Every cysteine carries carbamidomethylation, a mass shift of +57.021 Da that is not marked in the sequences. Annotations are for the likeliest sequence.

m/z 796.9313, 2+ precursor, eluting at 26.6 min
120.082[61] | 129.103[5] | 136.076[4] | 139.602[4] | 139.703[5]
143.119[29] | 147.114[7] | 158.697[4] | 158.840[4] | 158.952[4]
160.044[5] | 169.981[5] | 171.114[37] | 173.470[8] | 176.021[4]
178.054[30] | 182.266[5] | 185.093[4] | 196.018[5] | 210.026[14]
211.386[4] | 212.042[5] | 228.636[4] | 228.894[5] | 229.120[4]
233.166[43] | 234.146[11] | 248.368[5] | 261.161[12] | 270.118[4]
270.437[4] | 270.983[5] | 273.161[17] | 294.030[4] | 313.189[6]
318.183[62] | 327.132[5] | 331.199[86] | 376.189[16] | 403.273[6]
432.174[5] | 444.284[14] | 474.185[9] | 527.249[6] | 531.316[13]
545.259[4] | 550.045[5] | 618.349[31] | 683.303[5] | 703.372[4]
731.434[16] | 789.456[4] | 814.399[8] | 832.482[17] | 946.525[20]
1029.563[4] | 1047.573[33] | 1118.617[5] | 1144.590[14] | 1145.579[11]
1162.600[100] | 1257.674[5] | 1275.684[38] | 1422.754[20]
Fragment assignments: Imm-F = 120.082 | y(1)-H2O = 129.103 | a(2) = 143.119 | y(1) = 147.114 | b(2) = 171.114 | int PS = 185.093 | int ID = 229.120 | int FI-CO = 233.166 | y(2) = 234.146 | int FI = 261.161 | y(3)-H2O = 313.189 | b(3) = 318.183 | y(3) = 331.199 | int FID = 376.189 | int DTNT = 432.174 | y(4) = 444.284 | y(5) = 531.316 | y(6) = 618.349 | y(13)-NH3++ = 703.372 | y(7) = 731.434 | y(8) = 832.482 | y(9) = 946.525 | y(10)-H2O = 1029.563 | y(10) = 1047.573 | y(11)-H2O = 1144.590 | y(11)-NH3 = 1145.579 | y(11) = 1162.600 | y(12)-H2O = 1257.674 | y(12) = 1275.684 | y(13) = 1422.754
Match: AVFIDTNTLSSLPSK
Conf.: confident
Elemental formula: C71H117N17O24 | Calculated monoisotopic mass: 1591.8457 Da | Mass error: +1.4 ppm | Protein match: 3-dehydroquinate synthase (aroB, Q1PVR9) | Location: 163-177 | Measured neutral mass: 1591.848 Da

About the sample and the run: Biological source: Candidatus Kuenenia stuttgartensis. Conditions of this sample: run type: fraction series; strain: CSTR1; material: cell extract; extract: size exclusion fraction F17 (0.5 mL); fraction: F17. The digestion used trypsin. The measurements used Orbitrap Fusion as the mass spectrometer and HCD for fragmentation.